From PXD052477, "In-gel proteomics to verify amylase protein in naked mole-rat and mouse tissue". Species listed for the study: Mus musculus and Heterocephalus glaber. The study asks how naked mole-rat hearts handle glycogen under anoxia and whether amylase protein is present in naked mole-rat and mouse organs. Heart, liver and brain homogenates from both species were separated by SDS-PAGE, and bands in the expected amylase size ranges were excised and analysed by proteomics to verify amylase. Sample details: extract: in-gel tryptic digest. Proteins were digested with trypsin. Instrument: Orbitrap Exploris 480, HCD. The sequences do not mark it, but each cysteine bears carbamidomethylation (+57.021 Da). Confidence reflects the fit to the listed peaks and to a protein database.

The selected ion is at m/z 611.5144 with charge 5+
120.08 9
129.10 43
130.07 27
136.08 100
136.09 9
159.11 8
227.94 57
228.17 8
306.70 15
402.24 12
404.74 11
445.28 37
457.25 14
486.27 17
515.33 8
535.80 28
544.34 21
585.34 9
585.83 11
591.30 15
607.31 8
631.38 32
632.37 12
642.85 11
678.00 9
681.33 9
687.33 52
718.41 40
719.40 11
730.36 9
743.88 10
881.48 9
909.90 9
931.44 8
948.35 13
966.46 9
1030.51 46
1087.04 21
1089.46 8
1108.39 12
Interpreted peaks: 445.28 y4, 544.34 y5 +V, 631.38 y6 +S, 718.41 y7 +S, 881.48 y8 +Y, 404.74 b8^2+, 486.27 b9^2+ +Y, 535.80 b10^2+ +V, 585.34 b11^2+ +V, 642.85 b12^2+ +D, 1030.51 b18^2+, 687.33 b18^3+, 1087.04 b19^2+ +I, 129.10 y1-H2O, 228.17 y2-H2O, 136.08 Y immonium
Top candidate: KLGATVHTYVVDCSNREEIYSSVAQVK
Confidence in the match: 90%
Modifications: only the fixed ones
Formula: C132H213N37O44S
Mass error: +2.2 ppm
Intensity explained: 61%
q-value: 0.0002
Precursor neutral mass: 3052.536 Da